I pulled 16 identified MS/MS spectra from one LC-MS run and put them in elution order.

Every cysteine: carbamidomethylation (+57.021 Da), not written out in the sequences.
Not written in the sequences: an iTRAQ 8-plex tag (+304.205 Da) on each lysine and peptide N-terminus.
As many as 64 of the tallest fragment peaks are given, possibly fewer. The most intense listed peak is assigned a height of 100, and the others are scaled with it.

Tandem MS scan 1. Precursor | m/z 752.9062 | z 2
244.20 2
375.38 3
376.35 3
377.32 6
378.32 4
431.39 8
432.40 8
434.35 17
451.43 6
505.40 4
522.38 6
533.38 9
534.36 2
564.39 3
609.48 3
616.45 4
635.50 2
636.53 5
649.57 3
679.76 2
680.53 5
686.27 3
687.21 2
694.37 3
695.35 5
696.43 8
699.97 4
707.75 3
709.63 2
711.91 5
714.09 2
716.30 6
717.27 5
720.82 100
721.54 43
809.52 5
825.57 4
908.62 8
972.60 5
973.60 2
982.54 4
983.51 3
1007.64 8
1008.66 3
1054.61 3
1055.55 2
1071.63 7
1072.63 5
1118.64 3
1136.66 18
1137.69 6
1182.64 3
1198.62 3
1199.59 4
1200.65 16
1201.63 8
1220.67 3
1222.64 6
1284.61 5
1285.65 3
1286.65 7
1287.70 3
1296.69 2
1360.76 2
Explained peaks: 451.43 -> y1+, 522.38 -> y2+, 609.48 -> y3+, 696.43 -> y4+, 825.57 -> y5+, 972.60 -> y6+, 1071.63 -> y7+, 434.35 -> b1+, 533.38 -> b2+, 680.53 -> b3+, 809.52 -> b4+, 983.51 -> b6+, 534.36 -> b2+ M+1, 973.60 -> y6+ M+1, 1072.63 -> y7+ M+1
Sequence: EVM[+15.9949]ESSAK, 90%
Molecular formula: C49[13C]14H109N15[15N]2O22S | Mass error: -5.7 ppm

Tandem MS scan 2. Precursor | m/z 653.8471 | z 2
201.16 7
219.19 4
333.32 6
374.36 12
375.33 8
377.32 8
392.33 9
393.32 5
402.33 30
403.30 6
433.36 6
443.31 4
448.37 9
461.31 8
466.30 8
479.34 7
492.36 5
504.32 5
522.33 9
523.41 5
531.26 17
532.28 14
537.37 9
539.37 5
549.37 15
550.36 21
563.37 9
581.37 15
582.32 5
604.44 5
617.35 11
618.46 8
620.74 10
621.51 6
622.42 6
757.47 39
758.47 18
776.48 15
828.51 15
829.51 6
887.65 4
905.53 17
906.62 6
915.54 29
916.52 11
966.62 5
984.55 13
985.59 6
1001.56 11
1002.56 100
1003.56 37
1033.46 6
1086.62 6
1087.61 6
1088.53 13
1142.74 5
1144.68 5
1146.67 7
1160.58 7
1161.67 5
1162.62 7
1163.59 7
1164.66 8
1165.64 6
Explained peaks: 402.33 -> y4+, 531.26 -> y5+, 757.47 -> y7+, 828.51 -> y8+, 915.54 -> y9+, 392.33 -> b1+, 479.34 -> b2+, 550.36 -> b3+, 776.48 -> b5+, 905.53 -> b6+, 1033.46 -> b8+, 461.31 -> b2-H2O+, 887.65 -> b6-H2O+, 522.33 -> a3+, 403.30 -> y4+ M+1, 829.51 -> y8+ M+1, 906.62 -> b6+ M+1, 916.52 -> y9+ M+1
Sequence: SSAPEEAGVR, 99%
Molecular formula: C47[13C]7H91N16[15N]O20 | Mass error: -2.7 ppm

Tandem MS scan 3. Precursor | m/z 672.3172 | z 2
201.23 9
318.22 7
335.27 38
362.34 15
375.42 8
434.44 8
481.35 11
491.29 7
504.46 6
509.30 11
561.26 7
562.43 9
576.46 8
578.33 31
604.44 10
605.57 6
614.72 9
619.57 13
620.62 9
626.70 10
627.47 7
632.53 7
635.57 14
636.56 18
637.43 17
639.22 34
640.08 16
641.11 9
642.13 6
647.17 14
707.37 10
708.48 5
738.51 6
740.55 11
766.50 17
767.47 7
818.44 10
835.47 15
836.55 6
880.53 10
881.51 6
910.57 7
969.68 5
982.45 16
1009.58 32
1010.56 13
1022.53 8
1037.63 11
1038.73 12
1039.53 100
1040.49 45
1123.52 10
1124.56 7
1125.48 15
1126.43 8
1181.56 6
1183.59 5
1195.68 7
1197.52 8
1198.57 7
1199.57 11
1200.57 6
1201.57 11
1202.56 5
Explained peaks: 335.27 -> y2+, 578.33 -> y4+, 707.37 -> y5+, 835.47 -> y6+, 982.45 -> y7+, 362.34 -> b1+, 509.30 -> b2+, 637.43 -> b3+, 766.50 -> b4+, 880.53 -> b5+, 1009.58 -> b6+, 318.22 -> y2-NH3+, 561.26 -> y4-NH3+, 818.44 -> y6-NH3+, 491.29 -> b2-H2O+, 619.57 -> b3-H2O+, 481.35 -> a2+, 738.51 -> a4+, 708.48 -> y5+ M+1, 767.47 -> b4+ M+1, 836.55 -> y6+ M+1, 881.51 -> b5+ M+1, 1010.56 -> b6+ M+1
Sequence: GFQENECR, 99%
Molecular formula: C48[13C]7H86N17[15N]O19S | Mass error: -3.3 ppm

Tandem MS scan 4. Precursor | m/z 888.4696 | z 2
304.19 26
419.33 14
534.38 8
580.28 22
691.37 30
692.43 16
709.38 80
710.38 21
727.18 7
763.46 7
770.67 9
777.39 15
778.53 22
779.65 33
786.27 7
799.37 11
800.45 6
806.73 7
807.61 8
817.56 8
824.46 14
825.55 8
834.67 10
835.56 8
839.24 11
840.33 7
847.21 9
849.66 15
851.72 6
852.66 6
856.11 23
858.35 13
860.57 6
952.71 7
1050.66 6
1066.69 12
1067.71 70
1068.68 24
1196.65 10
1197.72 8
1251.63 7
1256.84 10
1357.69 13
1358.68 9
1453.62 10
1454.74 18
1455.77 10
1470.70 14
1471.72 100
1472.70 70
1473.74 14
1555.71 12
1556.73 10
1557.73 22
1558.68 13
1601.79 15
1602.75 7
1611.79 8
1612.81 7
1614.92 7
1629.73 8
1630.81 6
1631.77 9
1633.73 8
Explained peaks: 304.19 -> y2+, 580.28 -> y4+, 709.38 -> y5+, 824.46 -> y6+, 1256.84 -> y7+, 1357.69 -> y8+, 419.33 -> b1+, 952.71 -> b3+, 1067.71 -> b4+, 534.38 -> b4++, 1196.65 -> b5+, 1601.79 -> b8+, 691.37 -> y5-H2O+, 1050.66 -> b4-NH3+, 1454.74 -> b7-H2O+, 692.43 -> y5-H2O+ M+1, 710.38 -> y5+ M+1, 825.55 -> y6+ M+1, 1068.68 -> b4+ M+1, 1197.72 -> b5+ M+1, 1358.68 -> y8+ M+1, 1602.75 -> b8+ M+1
Sequence: NTKDEFEER, 99%
Molecular formula: C62[13C]14H122N20[15N]2O26 | Mass error: -3.6 ppm

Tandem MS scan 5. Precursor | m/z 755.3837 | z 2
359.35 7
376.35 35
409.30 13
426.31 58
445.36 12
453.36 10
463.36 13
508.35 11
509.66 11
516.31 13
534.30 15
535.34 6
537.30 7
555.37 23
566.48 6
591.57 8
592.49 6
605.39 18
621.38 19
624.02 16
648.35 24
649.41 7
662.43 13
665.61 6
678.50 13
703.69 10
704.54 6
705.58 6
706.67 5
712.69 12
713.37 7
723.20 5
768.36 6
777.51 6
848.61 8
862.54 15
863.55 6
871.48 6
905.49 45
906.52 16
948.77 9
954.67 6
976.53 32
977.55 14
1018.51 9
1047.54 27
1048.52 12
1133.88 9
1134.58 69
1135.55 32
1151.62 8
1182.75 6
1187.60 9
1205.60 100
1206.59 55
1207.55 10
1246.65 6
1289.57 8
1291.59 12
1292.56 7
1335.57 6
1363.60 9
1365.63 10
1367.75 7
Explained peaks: 359.35 -> y3+, 648.35 -> y5+, 777.51 -> y6+, 905.49 -> y8+, 453.36 -> y8++, 976.53 -> y9+, 1047.54 -> y10+, 1134.58 -> y11+, 376.35 -> b1+, 463.36 -> b2+, 534.30 -> b3+, 605.39 -> b4+, 662.43 -> b5+, 862.54 -> b7+, 1151.62 -> b9+, 1335.57 -> b11+, 445.36 -> b2-H2O+, 516.31 -> b3-H2O+, 1246.65 -> b10-H2O+, 535.34 -> b3+ M+1, 649.41 -> y5+ M+1, 863.55 -> b7+ M+1, 906.52 -> y8+ M+1, 977.55 -> y9+ M+1, 1048.52 -> y10+ M+1, 1135.55 -> y11+ M+1
Sequence: ASAAGAECELAR, 99%
Molecular formula: C54[13C]7H104N19[15N]O22S | Mass error: -2.1 ppm

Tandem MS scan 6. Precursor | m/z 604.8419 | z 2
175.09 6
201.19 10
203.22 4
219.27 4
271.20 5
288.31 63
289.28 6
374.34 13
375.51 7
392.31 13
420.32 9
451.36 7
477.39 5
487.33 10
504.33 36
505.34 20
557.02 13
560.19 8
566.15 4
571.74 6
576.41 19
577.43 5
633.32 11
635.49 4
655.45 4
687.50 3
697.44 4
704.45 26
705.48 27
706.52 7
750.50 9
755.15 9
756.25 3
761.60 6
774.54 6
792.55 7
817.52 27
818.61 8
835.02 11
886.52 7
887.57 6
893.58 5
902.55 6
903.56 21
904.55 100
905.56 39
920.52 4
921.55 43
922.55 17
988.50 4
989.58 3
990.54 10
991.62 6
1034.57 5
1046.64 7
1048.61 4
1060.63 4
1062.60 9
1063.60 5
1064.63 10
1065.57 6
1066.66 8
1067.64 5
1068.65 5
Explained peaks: 175.09 -> y1+, 288.31 -> y2+, 504.33 -> y4+, 633.32 -> y5+, 704.45 -> y6+, 817.52 -> y7+, 392.31 -> b1+, 505.34 -> b2+, 576.41 -> b3+, 705.48 -> b4+, 792.55 -> b5+, 921.55 -> b6+, 1034.57 -> b7+, 271.20 -> y2-NH3+, 687.50 -> b4-H2O+, 774.54 -> b5-H2O+, 903.56 -> b6-H2O+, 477.39 -> a2+, 893.58 -> a6+, 487.33 -> b2-H2O+ or y4-NH3+, 577.43 -> b3+ M+1, 706.52 -> b4+ M+1, 818.61 -> y7+ M+1, 922.55 -> b6+ M+1
Sequence: SLAESELR, 99%
Molecular formula: C44[13C]7H89N14[15N]O18 | Mass error: -1.9 ppm

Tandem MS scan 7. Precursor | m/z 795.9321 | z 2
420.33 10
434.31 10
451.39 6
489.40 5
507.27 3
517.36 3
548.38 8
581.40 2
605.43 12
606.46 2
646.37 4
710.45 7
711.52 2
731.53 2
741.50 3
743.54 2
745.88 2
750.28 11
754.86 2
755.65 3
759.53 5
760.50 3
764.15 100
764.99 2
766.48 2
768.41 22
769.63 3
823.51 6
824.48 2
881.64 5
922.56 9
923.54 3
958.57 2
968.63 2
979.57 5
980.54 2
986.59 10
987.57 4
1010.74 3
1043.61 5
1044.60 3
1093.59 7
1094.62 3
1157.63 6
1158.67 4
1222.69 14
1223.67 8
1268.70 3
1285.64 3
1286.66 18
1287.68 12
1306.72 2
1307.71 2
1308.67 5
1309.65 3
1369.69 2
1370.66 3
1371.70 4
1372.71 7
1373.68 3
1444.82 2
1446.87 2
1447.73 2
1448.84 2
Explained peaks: 451.39 -> y1+, 548.38 -> y2+, 605.43 -> y3+, 768.41 -> y4+, 881.64 -> y5+, 1010.74 -> y6+, 1157.63 -> y7+, 434.31 -> b1+, 581.40 -> b2+, 710.45 -> b3+, 823.51 -> b4+, 986.59 -> b5+, 1043.61 -> b6+, 968.63 -> b5-H2O+, 606.46 -> y3+ M+1, 711.52 -> b3+ M+1, 824.48 -> b4+ M+1, 987.57 -> b5+ M+1, 1044.60 -> b6+ M+1, 1158.67 -> y7+ M+1
Sequence: EM[+15.9949]ELYGPK, 99%
Molecular formula: C57[13C]14H115N15[15N]2O21S | Mass error: -5.5 ppm

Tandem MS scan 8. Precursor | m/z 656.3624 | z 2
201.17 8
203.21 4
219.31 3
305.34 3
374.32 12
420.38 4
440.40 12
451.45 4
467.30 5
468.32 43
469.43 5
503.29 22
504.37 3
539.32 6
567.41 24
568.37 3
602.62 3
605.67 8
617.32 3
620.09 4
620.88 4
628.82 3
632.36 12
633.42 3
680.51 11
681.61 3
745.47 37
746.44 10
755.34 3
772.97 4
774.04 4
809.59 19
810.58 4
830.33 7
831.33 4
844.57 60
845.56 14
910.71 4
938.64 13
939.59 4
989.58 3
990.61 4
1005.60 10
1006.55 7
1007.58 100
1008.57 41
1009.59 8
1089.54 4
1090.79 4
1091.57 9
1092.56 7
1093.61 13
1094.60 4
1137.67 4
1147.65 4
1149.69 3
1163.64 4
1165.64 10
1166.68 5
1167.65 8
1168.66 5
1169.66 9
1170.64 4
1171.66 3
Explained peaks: 374.32 -> y3+, 503.29 -> y4+, 632.36 -> y5+, 745.47 -> y6+, 844.57 -> y7+, 468.32 -> b1+, 567.41 -> b2+, 680.51 -> b3+, 809.59 -> b4+, 938.64 -> b5+, 1137.67 -> b7+, 440.40 -> a1+, 469.43 -> b1+ M+1, 504.37 -> y4+ M+1, 568.37 -> b2+ M+1, 633.42 -> y5+ M+1, 681.61 -> b3+ M+1, 746.44 -> y6+ M+1, 810.58 -> b4+ M+1, 845.56 -> y7+ M+1, 939.59 -> b5+ M+1
Sequence: YVLEEAQR, 99%
Molecular formula: C51[13C]7H94N15[15N]O18 | Mass error: -2.6 ppm

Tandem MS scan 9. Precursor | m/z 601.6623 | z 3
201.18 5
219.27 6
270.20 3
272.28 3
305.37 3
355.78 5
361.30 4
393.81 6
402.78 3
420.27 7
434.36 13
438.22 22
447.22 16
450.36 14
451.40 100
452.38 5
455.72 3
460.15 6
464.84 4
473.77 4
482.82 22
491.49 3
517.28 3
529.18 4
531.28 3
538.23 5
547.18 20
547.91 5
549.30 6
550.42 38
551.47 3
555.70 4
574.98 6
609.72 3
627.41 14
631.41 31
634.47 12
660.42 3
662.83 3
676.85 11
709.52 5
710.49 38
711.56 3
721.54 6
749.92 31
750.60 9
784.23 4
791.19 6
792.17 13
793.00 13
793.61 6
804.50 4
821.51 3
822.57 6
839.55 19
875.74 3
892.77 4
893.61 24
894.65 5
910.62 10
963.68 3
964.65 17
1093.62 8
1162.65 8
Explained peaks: 451.40 -> y1+, 550.42 -> y2+, 710.49 -> y3+, 355.78 -> y3++, 839.55 -> y4+, 910.62 -> y5+, 491.49 -> y6++, 434.36 -> b1+, 634.47 -> b3+, 721.54 -> b4+, 893.61 -> b6+, 964.65 -> b7+, 1093.62 -> b8+, 547.18 -> b8++, 627.41 -> b9++, 821.51 -> y4-H2O+, 804.50 -> b5-H2O+, 402.78 -> b5-H2O++, 452.38 -> y1+ M+1, 551.47 -> y2+ M+1, 711.56 -> y3+ M+1, 894.65 -> b6+ M+1
Sequence: ESLSTAAECVK, 99%
Molecular formula: C62[13C]14H131N19[15N]2O26S | Mass error: -3.0 ppm

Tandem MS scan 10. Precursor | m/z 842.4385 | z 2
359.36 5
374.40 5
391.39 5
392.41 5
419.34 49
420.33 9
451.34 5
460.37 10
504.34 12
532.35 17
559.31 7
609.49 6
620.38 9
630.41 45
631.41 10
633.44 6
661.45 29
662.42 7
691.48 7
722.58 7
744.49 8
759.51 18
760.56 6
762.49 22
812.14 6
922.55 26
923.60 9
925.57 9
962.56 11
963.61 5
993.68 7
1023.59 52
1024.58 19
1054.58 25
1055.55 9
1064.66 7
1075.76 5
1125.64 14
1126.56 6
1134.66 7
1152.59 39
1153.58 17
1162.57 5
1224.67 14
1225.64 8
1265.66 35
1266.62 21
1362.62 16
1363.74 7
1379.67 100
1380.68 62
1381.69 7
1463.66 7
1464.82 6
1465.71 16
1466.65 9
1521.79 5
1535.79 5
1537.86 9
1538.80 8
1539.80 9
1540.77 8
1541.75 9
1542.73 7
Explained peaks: 359.36 -> y3+, 460.37 -> y4+, 559.31 -> y5+, 630.41 -> y6+, 759.51 -> y7+, 922.55 -> y8+, 1023.59 -> y9+, 1152.59 -> y10+, 1265.66 -> y11+, 419.34 -> b1+, 532.35 -> b2+, 661.45 -> b3+, 762.49 -> b4+, 925.57 -> b5+, 1054.58 -> b6+, 1125.64 -> b7+, 1224.67 -> b8+, 1134.66 -> y10-H2O+, 744.49 -> b4-H2O+, 391.39 -> a1+, 504.34 -> a2+, 420.33 -> b1+ M+1, 631.41 -> y6+ M+1, 662.42 -> b3+ M+1, 760.56 -> y7+ M+1, 923.60 -> y8+ M+1, 1024.58 -> y9+ M+1, 1055.55 -> b6+ M+1, 1126.56 -> b7+ M+1, 1153.58 -> y10+ M+1, 1225.64 -> b8+ M+1, 1266.62 -> y11+ M+1
Sequence: NLETYEAVTSPR, 90%
Molecular formula: C66[13C]7H118N19[15N]O25 | Mass error: -9.4 ppm

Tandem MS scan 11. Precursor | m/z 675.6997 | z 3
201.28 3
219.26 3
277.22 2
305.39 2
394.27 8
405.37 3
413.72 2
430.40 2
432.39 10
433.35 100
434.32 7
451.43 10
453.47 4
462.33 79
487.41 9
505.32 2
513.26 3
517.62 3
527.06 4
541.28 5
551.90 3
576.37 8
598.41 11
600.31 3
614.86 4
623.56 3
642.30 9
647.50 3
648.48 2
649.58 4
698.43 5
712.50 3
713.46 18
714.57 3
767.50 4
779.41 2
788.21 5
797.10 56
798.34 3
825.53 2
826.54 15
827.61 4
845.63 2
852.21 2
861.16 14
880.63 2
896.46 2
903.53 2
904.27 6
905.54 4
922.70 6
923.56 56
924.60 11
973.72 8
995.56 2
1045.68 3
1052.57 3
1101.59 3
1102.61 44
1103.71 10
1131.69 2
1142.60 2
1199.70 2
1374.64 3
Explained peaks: 451.43 -> y1+, 598.41 -> y2+, 713.46 -> y3+, 923.56 -> y5+, 462.33 -> y5++, 1052.57 -> y6+, 527.06 -> y6++, 797.10 -> y11++, 433.35 -> b1+, 698.43 -> b4+, 973.72 -> b6+, 487.41 -> b6++, 1102.61 -> b7+, 551.90 -> b7++, 905.54 -> y5-H2O+, 405.37 -> a1+, 826.54 -> y4+ or b5+, 924.60 -> y5+ M+1, 1103.71 -> b7+ M+1
Sequence: QPPAQFEPLDM[+15.9949]K, 99%
Molecular formula: C77[13C]14H145N21[15N]2O26S | Mass error: -4.4 ppm

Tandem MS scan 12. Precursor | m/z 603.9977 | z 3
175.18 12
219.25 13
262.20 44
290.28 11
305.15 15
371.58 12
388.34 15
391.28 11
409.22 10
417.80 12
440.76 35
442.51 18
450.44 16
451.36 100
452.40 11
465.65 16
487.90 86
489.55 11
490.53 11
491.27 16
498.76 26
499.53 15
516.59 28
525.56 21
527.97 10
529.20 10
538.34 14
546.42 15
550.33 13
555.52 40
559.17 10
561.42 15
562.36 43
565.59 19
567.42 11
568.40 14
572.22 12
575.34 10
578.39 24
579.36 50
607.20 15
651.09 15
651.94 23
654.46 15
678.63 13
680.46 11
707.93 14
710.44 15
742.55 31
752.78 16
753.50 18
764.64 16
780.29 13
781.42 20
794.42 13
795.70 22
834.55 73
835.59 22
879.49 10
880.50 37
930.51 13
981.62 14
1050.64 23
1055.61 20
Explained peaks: 451.36 -> y1+, 579.36 -> y2+, 290.28 -> y2++, 742.55 -> y3+, 930.51 -> y5+, 710.44 -> b3+, 781.42 -> b4+, 880.50 -> b5+, 440.76 -> b5++, 981.62 -> b6+, 491.27 -> b6++, 561.42 -> y2-H2O+, 562.36 -> y2-NH3+, 452.40 -> y1+ M+1
Sequence: FEEAVTSYQK, 99%
Molecular formula: C68[13C]14H128N18[15N]2O25 | Mass error: -3.2 ppm

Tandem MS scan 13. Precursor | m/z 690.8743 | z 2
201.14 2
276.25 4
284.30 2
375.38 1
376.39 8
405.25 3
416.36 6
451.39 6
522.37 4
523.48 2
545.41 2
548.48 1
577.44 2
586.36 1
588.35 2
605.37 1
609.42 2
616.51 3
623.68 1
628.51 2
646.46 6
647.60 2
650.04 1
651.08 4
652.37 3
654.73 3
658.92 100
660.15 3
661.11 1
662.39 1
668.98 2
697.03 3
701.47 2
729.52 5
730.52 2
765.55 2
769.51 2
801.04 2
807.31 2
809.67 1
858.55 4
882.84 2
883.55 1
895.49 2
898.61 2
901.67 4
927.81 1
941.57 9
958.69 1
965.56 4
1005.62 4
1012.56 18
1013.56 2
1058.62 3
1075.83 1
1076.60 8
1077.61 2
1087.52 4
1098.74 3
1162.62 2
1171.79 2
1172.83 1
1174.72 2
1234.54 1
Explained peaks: 416.36 -> y4+, 616.51 -> y6+, 729.52 -> y7+, 858.55 -> y8+, 1005.62 -> y9+, 376.39 -> b1+, 652.37 -> b3+, 765.55 -> b4+, 965.56 -> b6+, 730.52 -> y7+ M+1
Sequence: AM[+15.9949]EIAEALGR, 90%
Molecular formula: C51[13C]7H101N16[15N]O19S | Mass error: -3.3 ppm

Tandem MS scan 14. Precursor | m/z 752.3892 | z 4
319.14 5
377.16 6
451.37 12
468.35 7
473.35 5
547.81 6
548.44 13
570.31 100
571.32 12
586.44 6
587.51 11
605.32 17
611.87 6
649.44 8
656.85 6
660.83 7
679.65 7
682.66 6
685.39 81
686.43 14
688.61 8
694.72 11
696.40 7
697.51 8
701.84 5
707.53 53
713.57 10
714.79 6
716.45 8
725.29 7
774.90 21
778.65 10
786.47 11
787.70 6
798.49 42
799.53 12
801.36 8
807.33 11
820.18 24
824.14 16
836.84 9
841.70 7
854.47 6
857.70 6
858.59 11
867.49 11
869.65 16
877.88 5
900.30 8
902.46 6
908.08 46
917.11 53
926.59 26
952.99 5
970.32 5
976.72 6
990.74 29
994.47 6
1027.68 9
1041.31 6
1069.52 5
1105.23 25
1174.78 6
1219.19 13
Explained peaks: 473.35 -> y4+, 570.31 -> y5+, 685.39 -> y6+, 798.49 -> y7+, 869.65 -> y8+, 926.59 -> y9+, 1027.68 -> y10+, 1174.78 -> y11+, 468.35 -> b1+, 824.14 -> b11++, 867.49 -> b12++, 917.11 -> b13++, 990.74 -> b14++, 1041.31 -> b15++, 1069.52 -> b16++, 1105.23 -> b17++, 1219.19 -> b19++, 858.59 -> b12-H2O++, 908.08 -> b13-H2O++, 571.32 -> y5+ M+1, 686.43 -> y6+ M+1, 799.53 -> y7+ M+1
Sequence: YPAPEHLQEYNSVFTGALDPGLQR, 90%
Molecular formula: C129[13C]7H204N35[15N]O41 | Mass error: +2.9 ppm

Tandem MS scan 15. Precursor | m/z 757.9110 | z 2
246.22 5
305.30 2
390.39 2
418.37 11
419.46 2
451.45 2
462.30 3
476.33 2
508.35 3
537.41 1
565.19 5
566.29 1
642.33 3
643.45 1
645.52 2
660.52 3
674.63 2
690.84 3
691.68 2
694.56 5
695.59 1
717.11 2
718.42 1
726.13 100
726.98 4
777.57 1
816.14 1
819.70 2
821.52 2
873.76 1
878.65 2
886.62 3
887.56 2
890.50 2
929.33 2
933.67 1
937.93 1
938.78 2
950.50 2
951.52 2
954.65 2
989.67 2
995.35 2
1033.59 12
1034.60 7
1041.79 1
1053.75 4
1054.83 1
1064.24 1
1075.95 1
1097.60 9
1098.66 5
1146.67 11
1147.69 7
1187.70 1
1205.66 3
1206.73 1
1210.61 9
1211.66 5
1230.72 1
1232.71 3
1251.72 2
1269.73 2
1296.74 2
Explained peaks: 246.22 -> y2+, 462.30 -> y4+, 950.50 -> y8+, 1097.60 -> y9+, 418.37 -> b1+, 694.56 -> b3+, 1053.75 -> b6+, 1269.73 -> b8+, 419.46 -> b1+ M+1, 695.59 -> b3+ M+1, 951.52 -> y8+ M+1, 1054.83 -> b6+ M+1, 1098.66 -> y9+ M+1
Sequence: LFEM[+15.9949]LVSEAR, 90%
Molecular formula: C60[13C]7H111N16[15N]O20S | Mass error: -2.8 ppm

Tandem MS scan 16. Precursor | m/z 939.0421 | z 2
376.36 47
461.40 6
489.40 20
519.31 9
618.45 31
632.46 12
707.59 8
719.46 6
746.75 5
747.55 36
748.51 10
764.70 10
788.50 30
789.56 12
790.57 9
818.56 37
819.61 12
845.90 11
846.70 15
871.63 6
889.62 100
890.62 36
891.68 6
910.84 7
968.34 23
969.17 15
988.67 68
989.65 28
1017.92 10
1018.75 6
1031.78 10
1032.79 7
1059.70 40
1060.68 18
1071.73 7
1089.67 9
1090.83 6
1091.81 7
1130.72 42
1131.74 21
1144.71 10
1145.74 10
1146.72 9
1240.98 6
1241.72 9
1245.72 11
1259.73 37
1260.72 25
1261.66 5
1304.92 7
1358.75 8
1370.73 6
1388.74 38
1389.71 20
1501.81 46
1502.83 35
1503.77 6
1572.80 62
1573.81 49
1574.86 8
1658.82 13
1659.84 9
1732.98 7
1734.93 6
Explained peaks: 519.31 -> y5+, 632.46 -> y6+, 788.50 -> y8+, 1059.70 -> y11+, 1130.72 -> y12+, 1259.73 -> y13+, 1388.74 -> y14+, 1501.81 -> y15+, 376.36 -> b1+, 489.40 -> b2+, 618.45 -> b3+, 747.55 -> b4+, 818.56 -> b5+, 1089.67 -> b8+, 1146.72 -> b9+, 1245.72 -> b10+, 1358.75 -> b11+, 1241.72 -> y13-H2O+, 1370.73 -> y14-H2O+, 1071.73 -> b8-H2O+, 461.40 -> a2+, 719.46 -> a4+, 889.62 -> y9+ or b6+, 988.67 -> y10+ or b7+, 748.51 -> b4+ M+1, 789.56 -> y8+ M+1, 819.61 -> b5+ M+1, 1060.68 -> y11+ M+1, 1090.83 -> b8+ M+1, 1131.74 -> y12+ M+1, 1260.72 -> y13+ M+1, 1389.71 -> y14+ M+1, 1502.83 -> y15+ M+1
Sequence: ALEEAAVTGVLSLSGR, 90%
Molecular formula: C74[13C]7H141N22[15N]O27 | Mass error: +6.6 ppm

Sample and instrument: The sample under study is from Rattus rattus. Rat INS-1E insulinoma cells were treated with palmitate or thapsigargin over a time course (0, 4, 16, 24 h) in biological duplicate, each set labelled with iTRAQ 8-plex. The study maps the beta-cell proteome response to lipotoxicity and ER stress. Conditions of this sample: material: INS-1E insulinoma cells; strain: INS-1E. The protein sample was treated with trypsin for digestion. Fragmentation was carried out by CID, with LTQ Orbitrap Velos as the instrument. Low-resolution MS/MS; allow 0.5 m/z on fragment masses.